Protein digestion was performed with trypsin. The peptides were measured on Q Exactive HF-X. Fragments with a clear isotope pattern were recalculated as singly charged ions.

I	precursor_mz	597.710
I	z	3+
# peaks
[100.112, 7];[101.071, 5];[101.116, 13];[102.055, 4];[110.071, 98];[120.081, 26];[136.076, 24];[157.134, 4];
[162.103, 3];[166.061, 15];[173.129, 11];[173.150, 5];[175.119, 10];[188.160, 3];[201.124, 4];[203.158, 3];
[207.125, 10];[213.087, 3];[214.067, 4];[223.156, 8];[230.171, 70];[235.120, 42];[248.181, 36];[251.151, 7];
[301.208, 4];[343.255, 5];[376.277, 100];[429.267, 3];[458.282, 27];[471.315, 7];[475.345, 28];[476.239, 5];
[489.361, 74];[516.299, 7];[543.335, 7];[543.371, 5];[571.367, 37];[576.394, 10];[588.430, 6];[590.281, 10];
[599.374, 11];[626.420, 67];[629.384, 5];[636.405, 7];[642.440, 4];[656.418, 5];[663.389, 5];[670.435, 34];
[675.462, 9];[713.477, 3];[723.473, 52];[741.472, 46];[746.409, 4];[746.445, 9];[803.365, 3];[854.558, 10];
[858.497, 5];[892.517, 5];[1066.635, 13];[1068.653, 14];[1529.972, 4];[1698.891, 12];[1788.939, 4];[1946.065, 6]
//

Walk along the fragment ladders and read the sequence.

The precursor ion at m/z 597.710 carries charge 3+, so its neutral mass is 1790.108 Da.

y series read C-terminus first; origin at water plus a proton (19.018):
y1 376.277: +357.259 = K(+229.16)
y2 489.361: +113.084 = L/I
y3 626.420: +137.059 = H
y4 723.473: +97.053 = P
Last y ion to MH+: 1067.64 = unidentified residues

b-ion series, N-terminus onward, starting at 1.007 (a proton):
b 458.282: +457.275 = a mass that would fit D + L/I, or E + V, or M + P, after taking off the terminal +229.16
b 571.367: +113.085 = L/I
b 670.435: +99.068 = V
b 741.472: +71.037 = A
b 854.558: +113.086 = L/I
b 1068.653: +214.095 = a mass that would fit D + V

These singly charged ions give only part of the sequence: (457.275 Da)LVAL(214.095 Da)PHLK(+229.16). Any L could be I.

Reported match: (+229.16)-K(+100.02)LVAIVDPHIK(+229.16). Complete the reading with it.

457.275 Da is (+229.16)-K(+100.02), whose residues add up to 457.274.
214.095 Da is VD, whose residues add up to 214.095.
Its calculated mass is 1790.107 Da, and the precursor gives 1790.108.

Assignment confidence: probable, 90%
Fragment ions:
376.277 → y1+
489.361 → y2+
626.420 → y3+
723.473 → y4+
458.282 → b1+
571.367 → b2+
670.435 → b3+
741.472 → b4+
854.558 → b5+
1068.653 → b7+
543.371 → a2+
642.440 → a3+
713.477 → a4+
207.125 → internal PH-CO
213.087 → internal DP
223.156 → internal HI-CO
235.120 → internal PH
251.151 → internal HI
110.071 → imm. H
230.171 → intact tag